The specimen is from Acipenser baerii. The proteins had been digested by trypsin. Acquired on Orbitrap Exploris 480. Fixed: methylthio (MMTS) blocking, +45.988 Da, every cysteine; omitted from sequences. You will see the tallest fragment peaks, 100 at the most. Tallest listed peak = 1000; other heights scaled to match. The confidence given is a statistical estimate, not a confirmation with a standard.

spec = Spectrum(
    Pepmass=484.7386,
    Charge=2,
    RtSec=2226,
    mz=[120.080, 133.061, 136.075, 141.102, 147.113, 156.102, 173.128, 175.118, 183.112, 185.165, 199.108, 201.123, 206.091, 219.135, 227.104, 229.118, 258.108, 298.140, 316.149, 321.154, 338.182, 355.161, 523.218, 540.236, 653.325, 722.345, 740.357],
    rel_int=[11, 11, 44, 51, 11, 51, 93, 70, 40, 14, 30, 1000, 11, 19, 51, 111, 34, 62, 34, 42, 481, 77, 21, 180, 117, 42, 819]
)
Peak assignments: y1+ +R = 175.12; y2+ +Y = 338.18; y4+ +SD = 540.24; y5+ +L = 653.33; y6+ +S = 740.36; b2+ +DI = 229.12; b3+ +S = 316.15; y2-NH3+ = 321.15; y4-NH3+ = 523.22; y6-H2O+ = 722.35; b3-H2O+ = 298.14; a2+ = 201.12; Y immonium = 136.08
Likeliest peptide: DISLSDYR
Estimated probability: 99%
Modified residues: none; Molecular formula: C41H65N11O16; Calculated monoisotopic mass: 967.4611 Da; Explained intensity: 86%; Neutral mass: 967.463 Da; Order not fixed by the main ion series: D1-I2, S5-D6